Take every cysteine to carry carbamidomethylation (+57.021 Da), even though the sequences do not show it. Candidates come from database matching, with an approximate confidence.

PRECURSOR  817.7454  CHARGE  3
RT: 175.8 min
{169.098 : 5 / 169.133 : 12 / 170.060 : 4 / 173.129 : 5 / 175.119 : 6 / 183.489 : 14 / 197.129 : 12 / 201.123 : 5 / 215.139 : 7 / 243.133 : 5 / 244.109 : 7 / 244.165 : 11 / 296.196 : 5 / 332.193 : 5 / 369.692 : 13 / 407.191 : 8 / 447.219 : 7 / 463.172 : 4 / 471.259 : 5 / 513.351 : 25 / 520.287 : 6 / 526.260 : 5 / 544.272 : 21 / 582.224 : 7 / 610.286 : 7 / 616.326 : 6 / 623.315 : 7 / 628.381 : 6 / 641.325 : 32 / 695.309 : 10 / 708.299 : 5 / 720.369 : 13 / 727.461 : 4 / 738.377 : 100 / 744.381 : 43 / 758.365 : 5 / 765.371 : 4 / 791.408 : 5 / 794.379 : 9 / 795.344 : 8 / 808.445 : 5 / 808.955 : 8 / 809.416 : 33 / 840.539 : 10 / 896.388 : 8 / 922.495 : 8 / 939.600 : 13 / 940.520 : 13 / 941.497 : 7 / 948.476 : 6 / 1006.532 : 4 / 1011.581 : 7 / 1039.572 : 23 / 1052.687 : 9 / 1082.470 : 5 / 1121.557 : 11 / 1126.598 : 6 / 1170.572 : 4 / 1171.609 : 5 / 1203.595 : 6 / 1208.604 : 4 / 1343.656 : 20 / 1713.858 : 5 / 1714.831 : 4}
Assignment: RMQSLQPVVSCGWLAPPPN(deam)GQK
How sure: 98%
Mods: deamidation on N19
Formula: C107H171N31O31S2
Monoisotopic mass: 2450.2199 Da
Species: Homo sapiens
Peak annotations: int(AP) (169.098), int(PV-CO) (169.133), int(SL-CO) (173.129), int(PV) (197.129), int(SL) (201.123), int(GW) (244.109), int(PVV) (296.196), y3 (332.193), y7^2 (369.692), int(PPPN(deam)) (407.191), y4 (447.219), b9^2 (520.287), y5 (544.272), b5 (616.326), y6 (641.325), y7 (738.377), b6 (744.381), b13^2 (765.371), y8 (809.416), y9 (922.495), a9 (1011.581), b9 (1039.572), b10 (1126.598), b12 (1343.656), b15 (1713.858)

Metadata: Sample species: Homo sapiens. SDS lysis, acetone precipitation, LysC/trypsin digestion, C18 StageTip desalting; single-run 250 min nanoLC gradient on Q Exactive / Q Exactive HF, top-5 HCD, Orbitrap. Experimental condition: material: high-grade serous ovarian tumour tissue; clinical group: high-grade serous ovarian cancer. Proteolysis was carried out with trypsin. Fragment ions were generated by HCD.